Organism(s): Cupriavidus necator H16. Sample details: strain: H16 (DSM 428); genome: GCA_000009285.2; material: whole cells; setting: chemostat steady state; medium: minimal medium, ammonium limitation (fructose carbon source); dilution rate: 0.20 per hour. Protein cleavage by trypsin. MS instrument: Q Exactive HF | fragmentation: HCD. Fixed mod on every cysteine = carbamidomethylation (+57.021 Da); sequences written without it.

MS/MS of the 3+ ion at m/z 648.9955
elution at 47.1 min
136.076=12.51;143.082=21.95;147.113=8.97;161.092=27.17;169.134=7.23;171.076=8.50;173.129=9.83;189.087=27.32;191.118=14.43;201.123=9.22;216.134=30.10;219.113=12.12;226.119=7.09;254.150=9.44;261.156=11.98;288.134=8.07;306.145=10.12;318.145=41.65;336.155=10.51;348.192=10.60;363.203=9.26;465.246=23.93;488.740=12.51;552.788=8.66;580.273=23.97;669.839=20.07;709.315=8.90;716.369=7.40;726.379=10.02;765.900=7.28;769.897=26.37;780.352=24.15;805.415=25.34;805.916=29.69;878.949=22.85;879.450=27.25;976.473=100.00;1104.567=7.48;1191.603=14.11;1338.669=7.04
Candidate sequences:
  STFASLFSKPVAEN(deam)GFNK: 0.99
PTMs: deamidation on N14
Elemental formula: C89H133N21O28
Theoretical neutral mass: 1943.9629 Da
Error: +0.9 ppm
Intensity explained: 90%
From protein: Aconitate hydratase (acnA, Q0K8F1)
Residues: 389-406
Protein's organism: Cupriavidus necator
Observed mass: 1943.965 Da
Residues whose order the peaks leave open: S1-T2, P10-V11, G15-F16
Peak identities: 147.113 is y1 +K | 261.156 is y2 +N | 465.246 is y4 +GF | 580.273 is y5 +N(deam) | 709.315 is y6 +E | 780.352 is y7 +A | 976.473 is y9 +PV | 488.740 is y9^2 | 1104.567 is y10 +K | 552.788 is y10^2 | 1191.603 is y11 +S | 1338.669 is y12 +F | 669.839 is y12^2 | 726.379 is y13^2 +L | 769.897 is y14^2 +S | 805.415 is y15^2 +A | 878.949 is y16^2 +F | 189.087 is b2 +ST | 336.155 is b3 +F | 171.076 is b2-H2O | 318.145 is b3-H2O | 161.092 is a2 | 173.129 is SL-CO internal | 191.118 is FA-CO internal | 201.123 is SL internal | 216.134 is SK internal | 219.113 is FA internal | 288.134 is FAS-H2O internal | 306.145 is FAS internal | 348.192 is SLF internal | 363.203 is FSK internal | 805.916 is y15^2+i | 879.450 is y16^2+i